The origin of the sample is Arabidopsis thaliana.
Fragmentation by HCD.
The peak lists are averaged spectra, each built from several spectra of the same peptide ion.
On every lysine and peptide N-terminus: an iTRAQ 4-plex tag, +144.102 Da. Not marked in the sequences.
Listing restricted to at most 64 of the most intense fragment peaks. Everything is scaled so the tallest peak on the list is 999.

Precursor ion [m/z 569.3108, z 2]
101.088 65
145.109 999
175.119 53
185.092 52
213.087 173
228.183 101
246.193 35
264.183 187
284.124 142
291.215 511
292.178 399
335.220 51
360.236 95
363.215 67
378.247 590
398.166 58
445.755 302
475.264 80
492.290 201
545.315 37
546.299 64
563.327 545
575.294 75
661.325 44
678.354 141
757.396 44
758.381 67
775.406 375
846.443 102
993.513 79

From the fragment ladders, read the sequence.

At charge 2+, a precursor m/z of 569.3108 gives a neutral mass of 1136.607 Da.

y series read C-terminus first; origin at water plus a proton (19.018):
y1 291.215: +272.197 = K(+144.10)
y2 378.247: +87.032 = S
y3 492.290: +114.043 = N
y4 563.327: +71.037 = A
y5 678.354: +115.027 = D
y6 775.406: +97.052 = P
y7 846.443: +71.037 = A
Mass difference, last y ion to MH+: 291.17 = F with the terminal +144.10

b ions read from the N-terminal end; the starting point is a proton (1.007):
b1 292.178: +291.171 = F with the terminal +144.10
b2 363.215: +71.037 = A
b4 575.294: +212.079 = a gap that could be D + P

The peptide matched here is FAPDANSK; its mass is calculated as 1136.607 Da.

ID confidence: very high
Fragment assignments:
| m/z | ion |
|---|---|
| 145.11 | tag ion |
| 185.09 | internal-PD-CO |
| 213.09 | internal-PD |
| 264.18 | a1 |
| 284.12 | internal-APD |
| 291.22 | y1 |
| 292.18 | b1 |
| 335.22 | a2 |
| 360.24 | y2-H2O |
| 363.22 | b2 |
| 378.25 | y2 |
| 398.17 | internal-PDAN |
| 475.26 | y3-NH3 |
| 492.29 | y3 |
| 545.32 | y4-H2O |
| 546.30 | y4-NH3 |
| 563.33 | y4 |
| 575.29 | b4 |
| 661.33 | y5-NH3 |
| 678.35 | y5 |
| 757.40 | y6-H2O |
| 758.38 | y6-NH3 |
| 775.41 | y6 |
| 846.44 | y7 |